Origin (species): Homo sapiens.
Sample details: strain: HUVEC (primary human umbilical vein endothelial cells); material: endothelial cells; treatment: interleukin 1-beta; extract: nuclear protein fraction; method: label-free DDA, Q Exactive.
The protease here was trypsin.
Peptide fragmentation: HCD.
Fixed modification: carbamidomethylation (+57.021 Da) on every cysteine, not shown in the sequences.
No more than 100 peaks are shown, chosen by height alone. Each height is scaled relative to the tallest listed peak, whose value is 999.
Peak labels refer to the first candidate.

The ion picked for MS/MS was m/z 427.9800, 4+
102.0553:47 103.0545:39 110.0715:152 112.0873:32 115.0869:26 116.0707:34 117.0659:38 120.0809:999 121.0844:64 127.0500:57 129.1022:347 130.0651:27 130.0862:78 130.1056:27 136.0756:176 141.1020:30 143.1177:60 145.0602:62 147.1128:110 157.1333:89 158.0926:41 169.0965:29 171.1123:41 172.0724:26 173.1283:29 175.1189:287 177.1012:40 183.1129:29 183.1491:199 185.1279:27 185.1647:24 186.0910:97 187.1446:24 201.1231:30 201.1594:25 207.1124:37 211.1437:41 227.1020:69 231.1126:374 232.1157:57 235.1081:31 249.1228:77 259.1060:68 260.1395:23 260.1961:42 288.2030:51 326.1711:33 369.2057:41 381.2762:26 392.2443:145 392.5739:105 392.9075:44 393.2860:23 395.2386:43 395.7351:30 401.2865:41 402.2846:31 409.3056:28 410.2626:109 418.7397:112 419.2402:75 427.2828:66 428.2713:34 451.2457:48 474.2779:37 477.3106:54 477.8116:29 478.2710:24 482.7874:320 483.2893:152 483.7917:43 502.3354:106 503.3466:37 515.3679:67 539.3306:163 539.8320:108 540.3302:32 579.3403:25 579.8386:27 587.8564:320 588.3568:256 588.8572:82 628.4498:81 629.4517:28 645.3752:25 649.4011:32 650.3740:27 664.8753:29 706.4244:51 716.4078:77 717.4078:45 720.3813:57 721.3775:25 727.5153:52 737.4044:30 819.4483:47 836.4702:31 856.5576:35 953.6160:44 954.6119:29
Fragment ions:
* 102.0553 = a1
* 112.0873 = imm(R-17)
* 117.0659 = internal SG-28
* 120.0809 = imm(F)
* 121.0844 = imm(F) iso1
* 127.0500 = internal SG-18
* 145.0602 = internal SG
* 158.0926 = y1-17
* 172.0724 = internal GN
* 175.1189 = y1
* 183.1491 = internal PI-28
* 207.1124 = internal FS-28
* 211.1437 = internal PI
* 235.1081 = internal FS
* 249.1228 = a2
* 259.1060 = b2-18
* 369.2057 = y6(2+)
* 392.2443 = y10(3+)
* 418.7397 = y7(2+)
* 419.2402 = y7(2+) iso1
* 474.2779 = y8-17(2+)
* 478.2710 = y13(3+)
* 482.7874 = y8(2+)
* 483.2893 = y8(2+) iso1
* 483.7917 = y8(2+) iso2
* 539.3306 = y9(2+)
* 539.8320 = y9(2+) iso1
* 540.3302 = y9(2+) iso2
* 579.3403 = y10-17(2+)
* 579.8386 = y10-17(2+) iso1
* 587.8564 = y10(2+)
* 588.3568 = y10(2+) iso1
* 588.8572 = y10(2+) iso2
* 650.3740 = y5
* 664.8753 = y12-17(2+)
* 720.3813 = y6-17
* 737.4044 = y6
* 819.4483 = y7-17
* 836.4702 = y7
Leading candidate: EFSGNPIKVSFATRR (highly likely, 90%)
PTMs: none
Chemical formula: C76H121N23O22
Theoretical neutral mass: 1707.9057 Da
From protein: RNA-binding protein FUS (FUS, P35637)
Residues the ladder does not order: E1-F2, S3-N5, F11-R14